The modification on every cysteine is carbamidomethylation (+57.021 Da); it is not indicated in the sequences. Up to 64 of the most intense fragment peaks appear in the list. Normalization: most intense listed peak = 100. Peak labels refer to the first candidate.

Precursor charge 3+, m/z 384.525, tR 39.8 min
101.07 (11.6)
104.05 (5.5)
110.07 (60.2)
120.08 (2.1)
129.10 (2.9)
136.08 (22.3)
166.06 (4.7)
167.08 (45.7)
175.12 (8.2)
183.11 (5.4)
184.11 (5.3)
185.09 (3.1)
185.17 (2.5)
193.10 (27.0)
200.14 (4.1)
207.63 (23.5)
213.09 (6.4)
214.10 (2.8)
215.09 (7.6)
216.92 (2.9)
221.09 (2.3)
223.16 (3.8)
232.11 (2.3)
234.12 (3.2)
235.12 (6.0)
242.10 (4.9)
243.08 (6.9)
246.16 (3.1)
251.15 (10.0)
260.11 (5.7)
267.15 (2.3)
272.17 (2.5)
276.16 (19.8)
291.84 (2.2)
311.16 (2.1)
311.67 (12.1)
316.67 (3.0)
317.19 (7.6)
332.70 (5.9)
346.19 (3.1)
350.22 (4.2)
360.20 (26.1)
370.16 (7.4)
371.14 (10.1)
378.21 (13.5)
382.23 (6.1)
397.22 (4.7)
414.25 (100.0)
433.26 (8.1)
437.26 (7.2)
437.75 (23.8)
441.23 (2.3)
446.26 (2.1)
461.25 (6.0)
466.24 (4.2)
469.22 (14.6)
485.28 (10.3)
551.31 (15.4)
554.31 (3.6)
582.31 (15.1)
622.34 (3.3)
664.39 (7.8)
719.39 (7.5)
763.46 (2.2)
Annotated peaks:
175.12  y1
272.17  y2
485.28  y4
622.34  y5
311.67  y5 2+
719.39  y6
360.20  y6 2+
466.24  y8 2+
311.16  y8 3+
221.09  b2
193.10  a2
110.07  H immonium
136.08  Y immonium
Leading candidate: GYPDPHNVPR
Confidence: very strong
Modified residues: none
Molecular formula: C51H74N16O15
Share of listed intensity explained: 28%
Bond coverage: 6 of 9
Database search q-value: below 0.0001
Species: Mus musculus
Observed mass: 1150.553 Da
Probably co-isolated: QMQVLHPAAR (3+), giving y2 246.16, b2 260.11, y3 317.19, y4 414.25, y5 551.31, y6 664.39

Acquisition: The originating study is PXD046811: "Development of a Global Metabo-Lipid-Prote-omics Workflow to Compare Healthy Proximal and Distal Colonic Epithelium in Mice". Species: Mus musculus. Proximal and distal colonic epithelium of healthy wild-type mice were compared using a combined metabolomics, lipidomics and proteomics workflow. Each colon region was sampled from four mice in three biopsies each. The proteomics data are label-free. Sample details: genotype: wild type; health: healthy. Digested with trypsin. Spectra from Q Exactive HF-X, fragmentation method HCD.